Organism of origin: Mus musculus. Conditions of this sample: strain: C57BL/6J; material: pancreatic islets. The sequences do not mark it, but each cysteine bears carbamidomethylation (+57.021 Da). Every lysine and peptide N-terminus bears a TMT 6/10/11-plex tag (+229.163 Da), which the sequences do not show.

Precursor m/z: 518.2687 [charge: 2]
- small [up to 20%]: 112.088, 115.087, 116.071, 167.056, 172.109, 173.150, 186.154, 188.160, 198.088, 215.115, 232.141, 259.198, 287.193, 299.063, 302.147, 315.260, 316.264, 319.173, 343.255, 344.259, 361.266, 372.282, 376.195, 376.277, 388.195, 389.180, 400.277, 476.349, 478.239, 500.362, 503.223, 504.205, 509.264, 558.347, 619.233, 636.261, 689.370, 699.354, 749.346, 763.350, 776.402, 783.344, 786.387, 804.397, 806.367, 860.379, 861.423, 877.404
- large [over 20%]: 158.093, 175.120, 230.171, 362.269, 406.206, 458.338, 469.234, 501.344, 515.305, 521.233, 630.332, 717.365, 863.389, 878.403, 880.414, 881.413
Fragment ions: 112.09 imm. R-NH3, 158.09 y1-NH3, 175.12 y1, 215.12 y2-NH3, 230.17 intact tag, 232.14 y2, 302.15 y3-NH3, 319.17 y3, 388.20 y4-H2O, 389.18 y4-NH3, 406.21 y4, 509.26 precursor-H2O++, 630.33 b3, 689.37 a4, 699.35 b4-H2O, 717.37 b4, 776.40 a5, 786.39 b5-H2O, 804.40 b5, 861.42 b6
Proposed peptide: DRQ[Deamidated]SSGR
P(correct): 65%
Alternatives: MAPGMSGR (5%)
Neutral mass: 1034.523 Da